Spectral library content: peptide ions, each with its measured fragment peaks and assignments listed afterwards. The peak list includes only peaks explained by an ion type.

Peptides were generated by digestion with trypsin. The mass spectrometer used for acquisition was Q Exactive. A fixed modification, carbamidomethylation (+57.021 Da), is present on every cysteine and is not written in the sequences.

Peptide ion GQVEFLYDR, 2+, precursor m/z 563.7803
102.055=115 [Imm-E]; 112.087=27 [Imm-R-NH3]; 120.081=35 [Imm-F]; 136.076=1000 [Imm-Y]; 158.093=70 [a2]; 169.061=53 [b2-NH3]; 175.119=165 [y1]; 186.087=109 [b2];
453.213=15 [y3]; 566.288=28 [y4]; 713.359=54 [y5]; 842.405=78 [y6]; 941.479=69 [y7]
Match confidence: 99%

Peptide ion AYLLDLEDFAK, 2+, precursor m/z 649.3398
102.056=24 [Imm-E]; 120.081=221 [Imm-F]; 129.103=130 [y1-H2O]; 130.086=70 [y1-NH3]; 136.076=1000 [Imm-Y]; 147.113=121 [y1]; 201.124=106 [y2-NH3]; 207.113=846 [a2];
215.138=29 [internal-LE-CO]; 218.150=110 [y2]; 229.119=133 [internal-LD]; 235.108=533 [b2]; 243.134=33 [internal-LE]; 245.076=30 [internal-ED]; 249.161=34 [internal-YL-CO]; 263.103=45 [internal-DF];
277.156=12 [internal-YL]; 334.141=23 [internal-DFA]; 342.204=100 [internal-LLD]; 348.191=65 [b3]; 358.163=125 [internal-DLE]; 365.219=119 [y3]; 392.147=33 [internal-EDF]; 471.243=23 [internal-LDLE];
473.188=91 [internal-DLED]; 480.248=152 [y4]; 592.262=27 [y5-NH3]; 609.290=47 [y5]; 722.370=114 [y6]; 820.372=21 [y7-NH3]; 837.401=240 [y7]; 950.476=153 [y8];
1063.568=21 [y9]
Match confidence: 99%

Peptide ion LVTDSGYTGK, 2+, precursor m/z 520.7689
129.103=330 [y1-H2O]; 130.087=86 [y1-NH3]; 136.076=330 [Imm-Y]; 147.113=104 [y1]; 173.129=30 [internal-VT-CO]; 185.165=1000 [a2]; 186.124=37 [y2-H2O]; 201.123=19 [internal-VT];
204.135=240 [y2]; 213.160=163 [b2]; 217.082=88 [internal-TD]; 247.109=34 [internal-YT-H2O]; 265.119=27 [internal-YT]; 305.183=396 [y3]; 308.125=19 [internal-SGY]; 322.139=24 [internal-GYT];
468.244=50 [y4]; 525.270=34 [y5]; 612.299=261 [y6]; 727.322=30 [y7]; 810.362=28 [y8-H2O]; 828.378=433 [y8]
Match confidence: 99%